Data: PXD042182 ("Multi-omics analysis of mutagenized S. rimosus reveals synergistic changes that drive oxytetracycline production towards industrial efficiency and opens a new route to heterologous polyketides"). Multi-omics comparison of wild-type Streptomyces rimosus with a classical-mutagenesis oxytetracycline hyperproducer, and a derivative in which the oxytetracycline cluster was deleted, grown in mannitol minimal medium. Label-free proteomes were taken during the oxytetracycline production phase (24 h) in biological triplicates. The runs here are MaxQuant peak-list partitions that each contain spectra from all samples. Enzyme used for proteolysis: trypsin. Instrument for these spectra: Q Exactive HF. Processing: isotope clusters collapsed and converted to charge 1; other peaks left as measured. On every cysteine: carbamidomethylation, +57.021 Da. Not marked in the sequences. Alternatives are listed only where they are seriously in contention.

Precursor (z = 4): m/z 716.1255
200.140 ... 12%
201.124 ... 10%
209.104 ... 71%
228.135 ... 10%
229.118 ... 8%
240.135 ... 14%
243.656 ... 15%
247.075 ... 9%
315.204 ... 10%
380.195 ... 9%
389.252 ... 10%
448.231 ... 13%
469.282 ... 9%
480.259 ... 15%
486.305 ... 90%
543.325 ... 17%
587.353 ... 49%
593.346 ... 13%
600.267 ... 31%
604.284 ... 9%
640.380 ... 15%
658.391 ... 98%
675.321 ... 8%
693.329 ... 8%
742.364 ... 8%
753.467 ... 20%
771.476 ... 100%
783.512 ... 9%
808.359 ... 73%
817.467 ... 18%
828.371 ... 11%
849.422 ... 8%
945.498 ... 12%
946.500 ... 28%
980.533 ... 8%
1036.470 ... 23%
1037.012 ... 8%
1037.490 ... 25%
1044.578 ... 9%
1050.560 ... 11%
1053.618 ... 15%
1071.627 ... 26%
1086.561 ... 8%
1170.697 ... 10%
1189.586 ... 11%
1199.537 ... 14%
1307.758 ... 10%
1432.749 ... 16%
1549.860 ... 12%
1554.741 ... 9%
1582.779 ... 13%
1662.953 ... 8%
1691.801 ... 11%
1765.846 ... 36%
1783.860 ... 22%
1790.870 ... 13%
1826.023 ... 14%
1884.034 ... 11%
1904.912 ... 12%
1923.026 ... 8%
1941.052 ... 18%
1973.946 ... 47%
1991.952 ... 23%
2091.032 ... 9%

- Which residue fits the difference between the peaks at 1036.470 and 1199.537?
  Spacing 163.067 -> tyrosine (Y), residue mass 163.063.

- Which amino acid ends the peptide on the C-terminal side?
  Arginine, R.

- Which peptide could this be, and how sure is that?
  AHPAASSADIDYLLEHVNSVLATPLTR, 99%

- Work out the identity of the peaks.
  201.124 [DI-CO internal], 209.104 [b2], 229.118 [DI internal], 240.135 [PAA internal], 243.656 [y4^2+], 380.195 [LEH internal], 389.252 [y3], 448.231 [b5], 469.282 [y4-NH3], 486.305 [y4], 587.353 [y5], 600.267 [b12^2+], 604.284 [b7-H2O], 640.380 [y6-H2O], 658.391 [y6], 675.321 [b8-H2O], 693.329 [b8], 753.467 [y7-H2O], 771.476 [y7], 808.359 [b9], 1036.470 [b11], 1037.012 [b20-H2O^2+], 1037.490 [b20-NH3^2+], 1053.618 [y10-H2O], 1071.627 [y10], 1170.697 [y11], 1199.537 [b12], 1307.758 [y12], 1549.860 [y14], 1554.741 [b15], 1662.953 [y15], 1691.801 [b16], 1790.870 [b17], 1826.023 [y16], 1904.912 [b18], 1923.026 [y17-H2O], 1941.052 [y17], 1973.946 [b19-H2O], 1991.952 [b19], 2091.032 [b20]

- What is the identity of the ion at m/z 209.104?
  The peak at m/z 209.104 is b2: the first 2 residues (AH), charge 1+.